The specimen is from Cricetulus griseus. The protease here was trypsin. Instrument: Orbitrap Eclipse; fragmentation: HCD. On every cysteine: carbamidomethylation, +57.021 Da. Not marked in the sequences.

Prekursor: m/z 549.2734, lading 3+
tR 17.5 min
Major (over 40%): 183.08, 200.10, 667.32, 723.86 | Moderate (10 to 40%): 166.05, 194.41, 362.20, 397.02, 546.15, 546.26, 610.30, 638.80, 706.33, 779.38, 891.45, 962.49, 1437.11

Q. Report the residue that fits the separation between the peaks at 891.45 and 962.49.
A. For a gap of 71.04, the match is alanine (A), with residue mass 71.04.

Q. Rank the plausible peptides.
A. AQIGGQEAGKSEQSGAK
Confidence: high

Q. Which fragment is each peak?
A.
  362.20 y4+
  706.33 y7+
  891.45 y9+
  962.49 y10+
  546.26 y11++
  610.30 y12++
  638.80 y13++
  667.32 y14++
  723.86 y15++
  200.10 b2+
  779.38 y16-NH3++
  183.08 b2-NH3+

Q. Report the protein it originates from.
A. Heat shock protein beta-1 (Hspb1, A0A8C2QII0), residues 197 to 213; number of other genes with the same peptide: 2.

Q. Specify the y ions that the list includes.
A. y4, y7, y9, y10, y11, y12, y13, y14 and y15.